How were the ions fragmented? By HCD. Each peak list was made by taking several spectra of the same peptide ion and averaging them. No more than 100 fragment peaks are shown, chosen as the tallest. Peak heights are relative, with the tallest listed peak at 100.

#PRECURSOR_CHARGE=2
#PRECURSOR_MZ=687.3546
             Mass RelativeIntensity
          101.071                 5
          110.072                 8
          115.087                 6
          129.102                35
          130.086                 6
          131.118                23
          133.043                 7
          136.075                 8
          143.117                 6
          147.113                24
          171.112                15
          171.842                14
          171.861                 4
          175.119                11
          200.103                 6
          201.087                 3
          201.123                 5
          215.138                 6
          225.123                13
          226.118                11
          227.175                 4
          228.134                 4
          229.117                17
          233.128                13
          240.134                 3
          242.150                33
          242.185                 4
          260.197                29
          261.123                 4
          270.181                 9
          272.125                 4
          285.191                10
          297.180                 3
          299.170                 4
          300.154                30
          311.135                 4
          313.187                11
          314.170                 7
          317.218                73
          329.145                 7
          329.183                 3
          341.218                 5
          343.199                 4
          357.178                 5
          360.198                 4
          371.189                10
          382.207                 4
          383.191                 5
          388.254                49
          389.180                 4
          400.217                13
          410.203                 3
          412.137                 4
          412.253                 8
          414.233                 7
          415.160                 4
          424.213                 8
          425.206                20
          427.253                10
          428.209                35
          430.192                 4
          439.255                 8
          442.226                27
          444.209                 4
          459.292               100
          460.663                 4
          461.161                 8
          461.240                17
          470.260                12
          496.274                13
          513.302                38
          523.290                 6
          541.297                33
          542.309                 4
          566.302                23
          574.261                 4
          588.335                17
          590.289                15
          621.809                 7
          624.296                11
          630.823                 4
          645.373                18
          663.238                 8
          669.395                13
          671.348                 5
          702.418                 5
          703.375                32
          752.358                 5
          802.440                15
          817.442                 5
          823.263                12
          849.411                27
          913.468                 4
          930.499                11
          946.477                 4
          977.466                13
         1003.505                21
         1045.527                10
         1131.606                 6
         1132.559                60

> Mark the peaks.
  175.12 y1
  360.20 y3
  590.29 y5
  703.38 y6
  802.44 y7
  930.50 y8
  1045.53 y9
  1132.56 y10
  242.15 b2
  329.18 b3
  444.21 b4
  913.47 b8
  621.81 y11-H2O(2+)
  225.12 b2-NH3
  101.07 imm. Q

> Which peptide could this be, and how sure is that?
LQSDQVLETANR
Probability correct: 0.99
Other candidates: none

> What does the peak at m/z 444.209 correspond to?
m/z 444.209, ion b4, the first 4 residues (LQSD), charge 1+.

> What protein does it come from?
Cellulose synthase operon protein C (bcsC, P37650), residues 571 to 582.